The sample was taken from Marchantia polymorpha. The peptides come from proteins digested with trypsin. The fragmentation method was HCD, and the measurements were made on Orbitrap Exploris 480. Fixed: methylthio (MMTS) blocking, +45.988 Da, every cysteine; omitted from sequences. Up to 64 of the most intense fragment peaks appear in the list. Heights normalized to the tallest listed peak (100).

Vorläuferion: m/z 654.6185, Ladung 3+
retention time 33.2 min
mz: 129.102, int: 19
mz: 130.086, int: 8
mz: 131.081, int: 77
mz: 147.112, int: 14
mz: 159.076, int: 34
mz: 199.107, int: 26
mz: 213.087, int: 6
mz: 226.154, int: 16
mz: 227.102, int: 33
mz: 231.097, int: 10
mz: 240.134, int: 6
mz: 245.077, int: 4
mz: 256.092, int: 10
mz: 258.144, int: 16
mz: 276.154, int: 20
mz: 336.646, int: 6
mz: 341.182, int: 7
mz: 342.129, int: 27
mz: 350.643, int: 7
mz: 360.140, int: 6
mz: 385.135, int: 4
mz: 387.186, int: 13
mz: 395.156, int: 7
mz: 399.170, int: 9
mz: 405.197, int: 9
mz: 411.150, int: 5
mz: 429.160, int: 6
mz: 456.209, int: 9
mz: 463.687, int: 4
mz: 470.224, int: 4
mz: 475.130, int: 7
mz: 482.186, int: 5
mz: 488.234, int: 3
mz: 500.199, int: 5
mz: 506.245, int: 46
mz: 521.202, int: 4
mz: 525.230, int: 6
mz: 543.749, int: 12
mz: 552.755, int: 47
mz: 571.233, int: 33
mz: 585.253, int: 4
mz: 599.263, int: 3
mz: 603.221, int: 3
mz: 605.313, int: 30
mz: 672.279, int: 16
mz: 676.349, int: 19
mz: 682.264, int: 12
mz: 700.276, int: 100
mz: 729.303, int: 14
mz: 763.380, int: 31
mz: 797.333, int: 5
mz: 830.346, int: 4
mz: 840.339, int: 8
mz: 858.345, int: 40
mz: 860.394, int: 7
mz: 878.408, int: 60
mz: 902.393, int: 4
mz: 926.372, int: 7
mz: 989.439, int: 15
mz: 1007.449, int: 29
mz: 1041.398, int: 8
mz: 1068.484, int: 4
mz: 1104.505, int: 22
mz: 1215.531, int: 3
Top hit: SAPKDDDEPEDSAVTEEK
Confidence: 99%
Calculated mass: 1960.8385 Da
Intensity explained: 87%
Bond coverage: 12 of 17
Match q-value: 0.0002
Order not shown by the fragments: S1-A2, P3-D7
Fragment ions:
129.102: y1-18
130.086: y1-17
131.081: a2
147.112: y1
159.076: b2
199.107: int. EP-28
213.087: int. TE-18
226.154: int. PK
227.102: int. EP
231.097: int. TE
245.077: int. DE
258.144: y2-18
276.154: y2
341.182: int. PKD
342.129: int. DEP
360.140: int. TEE
387.186: y3-18
405.197: y3
429.160: int. PEDS
456.209: int. PKDD
475.130: int. DDDE
488.234: y4-18
500.199: int. PEDSA
506.245: y4
543.749: y10-18^2
552.755: y10^2
571.233: int. PKDDD
599.263: int. PEDSAV
605.313: y5
676.349: y6
700.276: int. PKDDDE
729.303: b7
763.380: y7
830.346: a8
840.339: b8-18
858.345: b8
860.394: y8-18
878.408: y8
902.393: y16^2
989.439: y9-18
1007.449: y9
1104.505: y10
1215.531: y11-18